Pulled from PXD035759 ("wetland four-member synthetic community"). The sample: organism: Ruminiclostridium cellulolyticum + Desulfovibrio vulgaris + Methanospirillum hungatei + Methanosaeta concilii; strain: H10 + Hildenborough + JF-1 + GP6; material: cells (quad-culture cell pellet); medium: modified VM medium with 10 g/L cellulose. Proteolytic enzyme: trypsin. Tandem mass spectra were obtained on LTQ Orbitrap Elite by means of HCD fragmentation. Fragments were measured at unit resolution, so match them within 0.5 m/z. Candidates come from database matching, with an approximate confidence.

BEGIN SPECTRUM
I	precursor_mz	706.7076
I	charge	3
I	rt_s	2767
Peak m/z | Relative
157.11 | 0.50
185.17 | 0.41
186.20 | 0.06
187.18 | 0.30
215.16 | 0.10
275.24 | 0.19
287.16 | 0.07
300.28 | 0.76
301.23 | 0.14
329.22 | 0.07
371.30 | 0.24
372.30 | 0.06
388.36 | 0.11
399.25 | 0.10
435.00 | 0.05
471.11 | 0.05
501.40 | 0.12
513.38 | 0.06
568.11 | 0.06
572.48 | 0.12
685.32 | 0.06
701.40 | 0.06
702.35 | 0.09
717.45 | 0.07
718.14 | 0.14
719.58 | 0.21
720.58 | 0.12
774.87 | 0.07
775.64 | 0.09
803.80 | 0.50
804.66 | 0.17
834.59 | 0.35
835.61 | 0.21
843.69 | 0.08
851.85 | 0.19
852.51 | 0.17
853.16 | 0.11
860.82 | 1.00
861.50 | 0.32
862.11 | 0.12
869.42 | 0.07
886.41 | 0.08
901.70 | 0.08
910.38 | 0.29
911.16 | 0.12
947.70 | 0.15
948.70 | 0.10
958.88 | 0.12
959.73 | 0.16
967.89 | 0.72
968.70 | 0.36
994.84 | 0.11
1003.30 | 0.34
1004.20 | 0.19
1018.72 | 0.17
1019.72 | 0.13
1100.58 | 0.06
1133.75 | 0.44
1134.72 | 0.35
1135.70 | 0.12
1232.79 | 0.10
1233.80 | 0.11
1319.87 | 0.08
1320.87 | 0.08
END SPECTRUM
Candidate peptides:
- LADVNGDNSVDAIDFALIKK: firm, 99%
PTMs: none
Formula: C93H152N24O32
Precursor mass error: +0.2 ppm
Cleavages seen: 18 of 19
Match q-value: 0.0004
Source protein: cellulase (Ccel_0649, B8I7A6)
Protein positions: 502-521
Organism: Ruminiclostridium cellulolyticum
Precursor neutral mass: 2117.101 Da
Residues the ladder does not order: none
Explained peaks:
275.24,y2+
388.36,y3+
501.40,y4+
572.48,y5+
719.58,y6+
834.59,y7+
947.70,y8+
1018.72,y9+
1133.75,y10+
1232.79,y11+
1319.87,y12+
717.45,y13++
774.87,y14++
803.80,y15++
860.82,y16++
910.38,y17++
967.89,y18++
1003.30,y19++
185.17,b2+
300.28,b3+
399.25,b4+
513.38,b5+
685.32,b7+
886.41,b9+
1100.58,b11+
869.42,b9-NH3+
157.11,a2+
371.30,y3-NH3+ or a4+
720.58,y6+ iso1
835.61,y7+ iso1
948.70,y8+ iso1
1019.72,y9+ iso1
1134.72,y10+ iso1
1320.87,y12+ iso1